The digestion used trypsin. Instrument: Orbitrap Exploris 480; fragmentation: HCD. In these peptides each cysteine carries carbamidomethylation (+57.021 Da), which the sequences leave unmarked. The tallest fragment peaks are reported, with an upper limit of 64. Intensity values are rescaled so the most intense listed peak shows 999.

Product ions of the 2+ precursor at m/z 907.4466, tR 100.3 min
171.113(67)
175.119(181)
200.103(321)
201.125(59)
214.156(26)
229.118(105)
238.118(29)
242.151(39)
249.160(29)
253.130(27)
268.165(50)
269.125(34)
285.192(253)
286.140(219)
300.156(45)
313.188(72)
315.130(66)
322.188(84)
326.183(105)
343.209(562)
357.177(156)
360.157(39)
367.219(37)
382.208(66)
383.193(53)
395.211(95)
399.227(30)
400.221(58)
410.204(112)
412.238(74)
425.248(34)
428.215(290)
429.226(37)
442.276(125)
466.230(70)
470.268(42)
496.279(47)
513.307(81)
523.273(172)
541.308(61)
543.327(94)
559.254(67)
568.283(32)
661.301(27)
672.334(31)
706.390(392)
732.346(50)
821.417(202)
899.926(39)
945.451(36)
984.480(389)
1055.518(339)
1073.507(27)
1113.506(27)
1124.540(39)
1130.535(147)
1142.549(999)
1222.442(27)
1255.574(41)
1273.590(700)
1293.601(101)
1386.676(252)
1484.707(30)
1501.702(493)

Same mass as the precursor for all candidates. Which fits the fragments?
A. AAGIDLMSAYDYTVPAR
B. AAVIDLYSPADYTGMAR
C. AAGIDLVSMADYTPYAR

A, namely AAGIDLMSAYDYTVPAR.

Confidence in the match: 0.99
Annotated peaks: 171.113 = internal GI, 175.119 = y1, 200.103 = b3, 201.125 = internal TV, 229.118 = internal ID, 242.151 = internal AGI, 268.165 = internal VPA, 285.192 = a4, 286.140 = internal GID, 313.188 = b4, 326.183 = y3-NH3, 343.209 = y3, 357.177 = internal AGID, 360.157 = internal DLM, 399.227 = internal GIDL, 400.221 = a5, 410.204 = b5-H2O, 425.248 = y4-NH3, 428.215 = b5, 442.276 = y4, 543.327 = y5, 672.334 = b7, 706.390 = y6, 821.417 = y7, 984.480 = y8, 1055.518 = y9, 1124.540 = y10-H2O, 1142.549 = y10, 1255.574 = y11-H2O, 1273.590 = y11, 1386.676 = y12, 1501.702 = y13